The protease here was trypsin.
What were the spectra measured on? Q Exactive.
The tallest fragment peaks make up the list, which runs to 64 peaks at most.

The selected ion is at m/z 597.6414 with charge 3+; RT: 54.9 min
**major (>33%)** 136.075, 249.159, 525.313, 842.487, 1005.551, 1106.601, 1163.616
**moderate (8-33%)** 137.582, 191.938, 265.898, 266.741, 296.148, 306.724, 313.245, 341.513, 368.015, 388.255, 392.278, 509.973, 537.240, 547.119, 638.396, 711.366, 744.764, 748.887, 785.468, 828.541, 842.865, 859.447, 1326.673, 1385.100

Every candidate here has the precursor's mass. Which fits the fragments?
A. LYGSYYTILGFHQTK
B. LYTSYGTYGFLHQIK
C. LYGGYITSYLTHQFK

B

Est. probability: 0.99
Fragment assignments: 842.487 (y7), 1163.616 (y10), 1005.551 (y8), 525.313 (y4), 136.075 (imm Y), 249.159 (a2), 1106.601 (y9), 1326.673 (y11), 638.396 (y5), 388.255 (y3), 785.468 (y6), 748.887 (y13-H2O²⁺)